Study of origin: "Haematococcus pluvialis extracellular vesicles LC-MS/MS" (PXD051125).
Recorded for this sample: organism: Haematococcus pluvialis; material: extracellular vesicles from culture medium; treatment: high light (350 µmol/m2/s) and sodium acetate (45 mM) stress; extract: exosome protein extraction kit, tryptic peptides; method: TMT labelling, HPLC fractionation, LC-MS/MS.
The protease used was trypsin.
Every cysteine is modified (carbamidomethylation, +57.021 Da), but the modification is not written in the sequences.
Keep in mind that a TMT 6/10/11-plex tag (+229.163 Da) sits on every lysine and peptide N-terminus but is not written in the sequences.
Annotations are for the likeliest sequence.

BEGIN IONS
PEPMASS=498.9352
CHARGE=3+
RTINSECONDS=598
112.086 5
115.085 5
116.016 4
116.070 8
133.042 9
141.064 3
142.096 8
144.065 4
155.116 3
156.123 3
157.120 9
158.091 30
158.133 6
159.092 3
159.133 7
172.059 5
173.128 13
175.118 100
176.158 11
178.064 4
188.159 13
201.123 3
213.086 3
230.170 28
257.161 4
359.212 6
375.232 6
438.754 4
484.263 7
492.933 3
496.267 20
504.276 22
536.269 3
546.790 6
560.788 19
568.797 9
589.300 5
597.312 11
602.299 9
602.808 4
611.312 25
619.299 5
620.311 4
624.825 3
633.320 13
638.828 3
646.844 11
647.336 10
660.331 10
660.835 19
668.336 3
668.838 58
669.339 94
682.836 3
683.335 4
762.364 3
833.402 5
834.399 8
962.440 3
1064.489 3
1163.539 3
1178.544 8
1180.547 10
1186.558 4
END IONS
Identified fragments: 175.118 y1, 375.232 y3, 504.276 y4, 619.299 y5, 568.797 y7^2, 359.212 b1, 438.754 b3^2, 496.267 b4^2, 560.788 b5^2, 611.312 b6^2, 158.091 y1-NH3, 257.161 y2-NH3, 602.299 b6-H2O^2, 492.933 parent-H2O^3, 633.320 int. CKD, 762.364 int. CKDE, 112.086 imm(R-NH3), 133.042 imm(C(cam)), 230.170 cleaved tag
Match: ECKDETVR (near certain)
Chemical formula: C56[13C]8H109N15[15N]2O21S; Mass error: -5.1 ppm; Share of listed intensity explained: 43%; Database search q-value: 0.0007; Neutral mass: 1493.784 Da